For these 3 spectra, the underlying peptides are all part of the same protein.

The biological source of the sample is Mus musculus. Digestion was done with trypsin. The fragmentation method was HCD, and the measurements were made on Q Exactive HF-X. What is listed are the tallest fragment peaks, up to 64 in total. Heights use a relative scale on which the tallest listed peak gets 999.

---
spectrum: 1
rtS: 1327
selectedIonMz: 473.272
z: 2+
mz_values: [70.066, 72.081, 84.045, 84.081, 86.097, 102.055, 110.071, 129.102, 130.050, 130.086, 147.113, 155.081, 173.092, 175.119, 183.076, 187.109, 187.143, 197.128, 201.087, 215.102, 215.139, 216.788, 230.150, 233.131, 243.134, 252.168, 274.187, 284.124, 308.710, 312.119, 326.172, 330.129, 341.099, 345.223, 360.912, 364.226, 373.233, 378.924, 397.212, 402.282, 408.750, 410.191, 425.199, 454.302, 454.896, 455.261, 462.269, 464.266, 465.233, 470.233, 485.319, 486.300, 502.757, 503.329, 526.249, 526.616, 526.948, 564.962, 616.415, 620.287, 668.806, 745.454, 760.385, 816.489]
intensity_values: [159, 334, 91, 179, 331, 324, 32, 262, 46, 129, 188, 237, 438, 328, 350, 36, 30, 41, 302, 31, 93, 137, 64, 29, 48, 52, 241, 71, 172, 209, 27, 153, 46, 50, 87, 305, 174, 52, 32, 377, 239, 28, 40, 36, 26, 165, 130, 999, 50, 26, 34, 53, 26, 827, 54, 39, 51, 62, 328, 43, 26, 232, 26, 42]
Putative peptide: EAELTKVR (99%)
Explained peaks: 72.081 -> imm. V | 84.045 -> imm. E-18 | 84.081 -> imm. K-17 | 86.097 -> imm. L/I | 102.055 -> a1 | 173.092 -> a2 | 175.119 -> y1 | 183.076 -> b2-18 | 187.143 -> int LT-28 | 197.128 -> int LT-18 | 201.087 -> b2 | 215.139 -> int LT | 230.150 -> int TK | 243.134 -> int EL | 252.168 -> y4(2+) | 274.187 -> y2 | 308.710 -> y5(2+) | 312.119 -> b3-18 | 330.129 -> b3 | 364.226 -> y6-18(2+) | 373.233 -> y6(2+) | 402.282 -> y3 | 408.750 -> y7(2+) | 425.199 -> b4-18 | 464.266 -> precursor-18(2+) | 485.319 -> y4-18 | 486.300 -> y4-17 | 503.329 -> y4 | 526.249 -> b5-18 | 616.415 -> y5 | 745.454 -> y6 | 816.489 -> y7

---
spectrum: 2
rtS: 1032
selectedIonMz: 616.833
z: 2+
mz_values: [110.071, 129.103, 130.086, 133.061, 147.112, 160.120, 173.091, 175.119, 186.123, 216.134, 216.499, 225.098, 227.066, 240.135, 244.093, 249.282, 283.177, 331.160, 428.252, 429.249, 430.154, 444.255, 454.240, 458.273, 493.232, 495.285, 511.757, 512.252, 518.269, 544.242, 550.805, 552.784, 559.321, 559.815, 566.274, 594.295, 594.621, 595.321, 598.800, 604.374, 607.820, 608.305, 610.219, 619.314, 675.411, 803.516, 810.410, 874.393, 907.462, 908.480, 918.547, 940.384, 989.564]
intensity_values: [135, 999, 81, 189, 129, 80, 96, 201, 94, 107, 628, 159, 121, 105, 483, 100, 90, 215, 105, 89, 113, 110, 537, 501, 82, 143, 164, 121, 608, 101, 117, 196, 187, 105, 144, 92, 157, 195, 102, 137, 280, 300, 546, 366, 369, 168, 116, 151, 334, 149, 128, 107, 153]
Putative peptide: DQADKASTRLK (99%)
Explained peaks: 129.103 -> y1-18 | 130.086 -> y1-17 | 147.112 -> y1 | 227.066 -> b2-17 | 244.093 -> b2 | 430.154 -> b4 | 458.273 -> int STRL | 495.285 -> y9(2+) | 550.805 -> y10-17(2+) | 559.321 -> y10(2+) | 604.374 -> y5 | 607.820 -> precursor-18(2+) | 608.305 -> precursor-17(2+) | 675.411 -> y6 | 803.516 -> y7 | 918.547 -> y8 | 989.564 -> y9

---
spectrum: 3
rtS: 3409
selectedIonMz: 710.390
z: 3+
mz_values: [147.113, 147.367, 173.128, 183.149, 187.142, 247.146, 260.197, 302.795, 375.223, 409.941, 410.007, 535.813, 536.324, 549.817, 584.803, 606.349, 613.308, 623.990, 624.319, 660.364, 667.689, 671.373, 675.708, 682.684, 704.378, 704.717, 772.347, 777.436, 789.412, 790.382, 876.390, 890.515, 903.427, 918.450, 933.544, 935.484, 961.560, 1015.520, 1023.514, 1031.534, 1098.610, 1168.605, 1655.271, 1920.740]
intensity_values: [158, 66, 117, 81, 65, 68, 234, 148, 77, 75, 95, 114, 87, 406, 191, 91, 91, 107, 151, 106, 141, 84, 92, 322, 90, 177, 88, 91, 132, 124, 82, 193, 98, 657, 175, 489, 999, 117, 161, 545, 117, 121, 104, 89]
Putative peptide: VFFRAGVLAHLEEERDLK (99%)
Explained peaks: 147.113 -> y1 | 247.146 -> b2 | 260.197 -> y2 | 375.223 -> y3 | 549.817 -> b10(2+) | 584.803 -> y9(2+) | 606.349 -> b11(2+) | 660.364 -> y5 | 704.378 -> precursor-18(3+) | 704.717 -> precursor-17(3+) | 777.436 -> b7 | 789.412 -> y6 | 890.515 -> b8 | 918.450 -> y7 | 935.484 -> b16(2+) | 961.560 -> b9 | 1031.534 -> y8 | 1098.610 -> b10 | 1168.605 -> y9

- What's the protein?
  Myosin-9 (Myh9, Q8VDD5).